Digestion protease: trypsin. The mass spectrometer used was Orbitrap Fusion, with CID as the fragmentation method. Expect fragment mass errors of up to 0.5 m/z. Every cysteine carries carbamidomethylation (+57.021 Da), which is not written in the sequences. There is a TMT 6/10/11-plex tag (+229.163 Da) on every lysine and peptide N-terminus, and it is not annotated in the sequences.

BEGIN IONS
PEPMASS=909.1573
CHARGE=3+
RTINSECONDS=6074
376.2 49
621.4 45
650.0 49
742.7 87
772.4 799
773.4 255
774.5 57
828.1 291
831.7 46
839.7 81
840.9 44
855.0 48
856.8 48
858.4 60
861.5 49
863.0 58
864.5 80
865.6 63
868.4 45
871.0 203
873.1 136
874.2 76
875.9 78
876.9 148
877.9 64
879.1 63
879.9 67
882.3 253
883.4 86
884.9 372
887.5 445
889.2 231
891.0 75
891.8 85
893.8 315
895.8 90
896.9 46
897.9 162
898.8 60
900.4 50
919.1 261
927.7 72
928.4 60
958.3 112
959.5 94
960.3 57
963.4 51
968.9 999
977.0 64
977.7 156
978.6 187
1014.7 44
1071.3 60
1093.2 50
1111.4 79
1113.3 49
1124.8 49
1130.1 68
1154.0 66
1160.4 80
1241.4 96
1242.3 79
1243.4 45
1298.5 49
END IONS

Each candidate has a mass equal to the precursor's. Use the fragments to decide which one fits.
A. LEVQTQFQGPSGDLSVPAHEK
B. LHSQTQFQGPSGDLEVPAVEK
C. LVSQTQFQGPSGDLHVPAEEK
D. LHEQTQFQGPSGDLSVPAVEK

D, i.e. LHEQTQFQGPSGDLSVPAVEK.

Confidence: 99%
Identified fragments:
y1	376.2
y13(2+)	742.7
y5	772.4
y5 isotope	773.4
b13(2+)	828.1
b14(2+)	884.9
b15-18(2+) or b15-17(2+)	919.1
b15(2+)	927.7
y7	958.3
b16-17(2+) or b16-18(2+)	968.9
b16(2+)	977.7
y8	1071.3
b7	1113.3
b8	1241.4
b8 isotope	1242.3
b9	1298.5